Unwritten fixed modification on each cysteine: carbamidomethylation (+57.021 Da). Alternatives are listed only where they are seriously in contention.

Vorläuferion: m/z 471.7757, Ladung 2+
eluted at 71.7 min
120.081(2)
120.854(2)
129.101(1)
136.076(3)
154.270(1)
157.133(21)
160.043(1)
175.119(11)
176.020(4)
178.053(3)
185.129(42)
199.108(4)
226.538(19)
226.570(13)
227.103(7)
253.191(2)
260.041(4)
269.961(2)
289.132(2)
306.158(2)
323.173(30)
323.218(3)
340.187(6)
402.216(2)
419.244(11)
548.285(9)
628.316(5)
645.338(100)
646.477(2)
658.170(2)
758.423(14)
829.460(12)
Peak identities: 175.119 -> y1 +R | 306.158 -> y2 +M | 419.244 -> y3 +L | 548.285 -> y4 +E | 645.338 -> y5 +P | 323.173 -> y5^2 | 758.423 -> y6 +I | 829.460 -> y7 +A | 185.129 -> b2 +LA | 289.132 -> y2-NH3 | 402.216 -> y3-NH3 | 628.316 -> y5-NH3 | 157.133 -> a2 | 199.108 -> internal-PE-CO | 227.103 -> internal-PE | 340.187 -> internal-IPE
Potential peptides:
#1 LAIPELMR (confident)
Mods: none
Calculated monoisotopic mass: 941.5368 Da
Precursor mass error: +0.0 ppm
Bonds covered: 7 of 7
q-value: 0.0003
Specificity: one end was not made by the enzyme
Order not fixed by the main ion series: none

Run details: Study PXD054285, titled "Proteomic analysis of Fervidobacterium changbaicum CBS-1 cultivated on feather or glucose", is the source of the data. The origin of the sample is Fervidobacterium changbaicum. The peptides result from digestion with trypsin. The peptides were measured on Orbitrap Exploris 480.